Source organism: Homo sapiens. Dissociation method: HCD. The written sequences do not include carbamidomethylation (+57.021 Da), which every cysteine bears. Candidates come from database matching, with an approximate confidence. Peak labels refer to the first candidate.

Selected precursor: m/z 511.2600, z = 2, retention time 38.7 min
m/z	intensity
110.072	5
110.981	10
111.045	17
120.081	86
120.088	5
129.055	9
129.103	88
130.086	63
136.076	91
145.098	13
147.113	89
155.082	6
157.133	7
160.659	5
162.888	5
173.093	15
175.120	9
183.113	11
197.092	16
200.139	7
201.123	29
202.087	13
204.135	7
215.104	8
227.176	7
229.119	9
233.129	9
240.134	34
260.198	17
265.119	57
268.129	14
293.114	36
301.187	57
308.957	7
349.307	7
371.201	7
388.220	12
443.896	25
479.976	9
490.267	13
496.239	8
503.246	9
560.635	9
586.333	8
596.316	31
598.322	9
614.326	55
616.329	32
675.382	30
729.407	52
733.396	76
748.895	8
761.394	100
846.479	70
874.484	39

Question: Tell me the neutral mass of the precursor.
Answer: Neutral mass = 2 × (m/z − 1.00728) = 1020.505 Da.

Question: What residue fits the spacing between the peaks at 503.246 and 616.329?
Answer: A difference of 113.083 is observed; it matches leucine or isoleucine (L/I), residue mass 113.084.

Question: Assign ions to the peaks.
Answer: 129.103 y1-H2O+ | 130.086 y1-NH3+ | 136.076 imm Y | 147.113 y1+ | 204.135 y2+ | 265.119 a2+ | 293.114 b2+ | 301.187 y3+ | 388.220 y4+ | 503.246 y5+ | 598.322 y6-H2O+ | 616.329 y6+

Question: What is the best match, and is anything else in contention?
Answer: YELLDSPGK
Assignment confidence: probable, 90%
Next best: -

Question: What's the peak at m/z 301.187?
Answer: At m/z 301.187: y3+, corresponding to the last 3 residues (PGK), charge 1+.